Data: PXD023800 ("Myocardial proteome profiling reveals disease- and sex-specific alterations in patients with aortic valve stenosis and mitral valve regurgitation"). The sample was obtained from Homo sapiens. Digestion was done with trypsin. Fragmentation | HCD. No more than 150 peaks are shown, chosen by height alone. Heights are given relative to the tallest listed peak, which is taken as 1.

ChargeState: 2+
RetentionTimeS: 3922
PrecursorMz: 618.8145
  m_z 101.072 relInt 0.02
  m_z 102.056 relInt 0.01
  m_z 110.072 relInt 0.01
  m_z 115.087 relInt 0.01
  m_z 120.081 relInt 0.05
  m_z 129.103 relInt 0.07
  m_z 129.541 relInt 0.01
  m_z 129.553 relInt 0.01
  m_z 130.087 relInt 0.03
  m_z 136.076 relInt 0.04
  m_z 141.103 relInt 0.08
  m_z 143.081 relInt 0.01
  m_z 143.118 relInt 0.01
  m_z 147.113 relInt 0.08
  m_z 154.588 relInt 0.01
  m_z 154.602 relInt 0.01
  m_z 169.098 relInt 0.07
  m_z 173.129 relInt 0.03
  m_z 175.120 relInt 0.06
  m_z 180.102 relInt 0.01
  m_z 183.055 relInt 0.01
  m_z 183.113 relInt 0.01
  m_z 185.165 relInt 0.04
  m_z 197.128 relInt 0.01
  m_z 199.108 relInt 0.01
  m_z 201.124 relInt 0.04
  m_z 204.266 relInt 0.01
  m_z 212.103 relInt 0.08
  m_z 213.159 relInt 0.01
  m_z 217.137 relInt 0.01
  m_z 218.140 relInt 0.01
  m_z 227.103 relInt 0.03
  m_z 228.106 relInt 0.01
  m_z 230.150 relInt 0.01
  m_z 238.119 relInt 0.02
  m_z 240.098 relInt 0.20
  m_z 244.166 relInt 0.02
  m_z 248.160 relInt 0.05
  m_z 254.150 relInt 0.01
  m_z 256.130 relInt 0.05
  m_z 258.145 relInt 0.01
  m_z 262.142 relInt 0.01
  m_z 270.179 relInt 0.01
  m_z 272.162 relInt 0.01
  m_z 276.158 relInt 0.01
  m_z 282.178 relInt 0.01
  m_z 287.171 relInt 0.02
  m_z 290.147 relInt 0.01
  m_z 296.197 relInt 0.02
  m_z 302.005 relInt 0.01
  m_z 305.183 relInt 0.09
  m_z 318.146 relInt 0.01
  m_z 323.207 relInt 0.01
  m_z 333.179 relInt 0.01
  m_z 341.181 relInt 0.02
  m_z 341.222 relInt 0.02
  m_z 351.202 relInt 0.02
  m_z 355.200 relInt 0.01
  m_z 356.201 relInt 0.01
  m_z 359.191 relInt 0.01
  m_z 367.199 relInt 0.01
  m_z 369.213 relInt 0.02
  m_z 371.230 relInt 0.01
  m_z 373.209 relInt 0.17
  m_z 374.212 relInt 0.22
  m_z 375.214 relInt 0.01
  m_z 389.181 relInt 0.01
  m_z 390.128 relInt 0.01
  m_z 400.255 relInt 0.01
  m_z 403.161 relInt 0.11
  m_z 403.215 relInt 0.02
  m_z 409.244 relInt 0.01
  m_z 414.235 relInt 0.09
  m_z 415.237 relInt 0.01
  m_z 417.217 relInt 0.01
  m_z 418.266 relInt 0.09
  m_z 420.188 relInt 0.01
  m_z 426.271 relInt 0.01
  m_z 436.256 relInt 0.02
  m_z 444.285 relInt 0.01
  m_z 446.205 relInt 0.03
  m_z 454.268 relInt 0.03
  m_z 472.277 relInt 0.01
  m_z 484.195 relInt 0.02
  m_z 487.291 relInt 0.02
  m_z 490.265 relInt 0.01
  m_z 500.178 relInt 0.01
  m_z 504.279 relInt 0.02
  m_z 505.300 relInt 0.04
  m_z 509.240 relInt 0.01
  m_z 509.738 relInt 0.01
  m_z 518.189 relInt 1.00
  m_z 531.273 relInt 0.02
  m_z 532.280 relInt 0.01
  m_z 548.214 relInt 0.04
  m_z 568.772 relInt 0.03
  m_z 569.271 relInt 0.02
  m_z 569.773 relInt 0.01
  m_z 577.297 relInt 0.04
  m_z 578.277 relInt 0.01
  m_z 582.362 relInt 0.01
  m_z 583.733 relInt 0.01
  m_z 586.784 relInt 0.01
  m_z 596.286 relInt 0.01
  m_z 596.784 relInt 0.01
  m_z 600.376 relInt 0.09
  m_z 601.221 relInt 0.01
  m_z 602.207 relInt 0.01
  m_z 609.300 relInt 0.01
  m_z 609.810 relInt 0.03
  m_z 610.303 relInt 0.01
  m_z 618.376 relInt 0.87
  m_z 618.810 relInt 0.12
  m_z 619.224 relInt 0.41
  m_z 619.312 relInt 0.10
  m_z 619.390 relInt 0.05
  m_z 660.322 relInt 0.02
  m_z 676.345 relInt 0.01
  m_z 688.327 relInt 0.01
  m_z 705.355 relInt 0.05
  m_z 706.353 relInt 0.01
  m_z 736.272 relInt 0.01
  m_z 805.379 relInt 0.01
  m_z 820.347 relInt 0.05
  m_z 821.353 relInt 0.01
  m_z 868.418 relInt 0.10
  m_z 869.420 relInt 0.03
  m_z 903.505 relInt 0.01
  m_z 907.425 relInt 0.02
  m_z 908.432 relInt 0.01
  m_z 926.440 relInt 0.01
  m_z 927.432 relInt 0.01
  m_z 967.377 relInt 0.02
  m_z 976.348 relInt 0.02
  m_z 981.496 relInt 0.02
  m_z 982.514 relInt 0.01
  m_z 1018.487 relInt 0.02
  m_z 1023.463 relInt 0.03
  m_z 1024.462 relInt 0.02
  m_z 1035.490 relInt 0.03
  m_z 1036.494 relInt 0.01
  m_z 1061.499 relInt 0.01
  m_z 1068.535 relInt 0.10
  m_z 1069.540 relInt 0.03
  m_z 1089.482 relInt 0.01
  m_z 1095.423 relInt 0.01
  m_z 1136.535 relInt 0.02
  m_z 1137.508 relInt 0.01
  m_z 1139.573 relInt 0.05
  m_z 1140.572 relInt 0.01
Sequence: PASLYQSSIDR
ID confidence: 0.99
Elemental formula: C53H85N15O19
Theoretical neutral mass: 1235.6146 Da
Precursor mass error: -0.1 ppm
Backbone bonds with an ion: 9 of 10
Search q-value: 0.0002
Source protein: Sorbin and SH3 domain-containing protein 2 (SORBS2, O94875)
Protein positions: 228-238
Neutral mass: 1235.614 Da
Fragment matches: 175.120 y1, 290.147 y2, 490.265 y4, 577.297 y5, 705.355 y6, 868.418 y7, 981.496 y8, 1068.535 y9, 1139.573 y10, 169.098 b2, 256.130 b3, 369.213 b4, 688.327 y6-NH3, 238.119 b3-H2O, 351.202 b4-H2O, 141.103 a2, 341.222 a4, 609.810 p-H2O++, 610.303 p-NH3++, 101.072 Imm-Q, 136.076 Imm-Y, 706.353 y6 isotope, 869.420 y7 isotope, 1069.540 y9 isotope, 1140.572 y10 isotope